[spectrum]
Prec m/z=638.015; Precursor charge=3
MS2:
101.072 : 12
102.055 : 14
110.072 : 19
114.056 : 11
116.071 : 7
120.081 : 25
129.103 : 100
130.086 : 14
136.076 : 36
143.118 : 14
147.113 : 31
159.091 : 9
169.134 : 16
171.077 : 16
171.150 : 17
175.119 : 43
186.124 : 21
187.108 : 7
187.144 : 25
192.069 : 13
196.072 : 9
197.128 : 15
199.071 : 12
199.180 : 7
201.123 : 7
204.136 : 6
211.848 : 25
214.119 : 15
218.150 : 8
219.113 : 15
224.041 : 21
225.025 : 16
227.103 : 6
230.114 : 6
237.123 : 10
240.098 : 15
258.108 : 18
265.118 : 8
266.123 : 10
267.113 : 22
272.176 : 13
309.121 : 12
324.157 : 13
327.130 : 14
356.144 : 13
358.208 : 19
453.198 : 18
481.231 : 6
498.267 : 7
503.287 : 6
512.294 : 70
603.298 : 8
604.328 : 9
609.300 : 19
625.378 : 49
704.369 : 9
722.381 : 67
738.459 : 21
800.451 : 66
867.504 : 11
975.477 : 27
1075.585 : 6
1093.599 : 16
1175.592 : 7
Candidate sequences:
* TIEHQIPPEEIISIHR: very high, 99%
PTMs: none
Elemental formula: C85H138N24O26
Calculated monoisotopic mass: 1911.0214 Da
Explained intensity: 37%
Backbone bonds with an ion: 9 of 15
Taxon: Bacillus subtilis
Neutral mass: 1911.023 Da
Labelled peaks: 101.072 imm. Q | 102.055 imm. E | 110.072 imm. H | 175.119 y1 | 187.144 a2 | 197.128 b2-H2O | 324.157 int. PPE | 356.144 int. PEE | 453.198 int. PPEE | 512.294 y4 | 604.328 y15+++ | 609.300 b5 | 625.378 y5 | 704.369 b6-H2O | 722.381 b6 | 738.459 y6 | 867.504 y7 | 1075.585 y9-H2O | 1093.599 y9

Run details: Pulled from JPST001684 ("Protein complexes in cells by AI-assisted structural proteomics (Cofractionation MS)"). Species of origin: Bacillus subtilis subsp. subtilis str. 168. Sample conditions: strain: 168. For digestion, trypsin was used. Spectra from Q Exactive.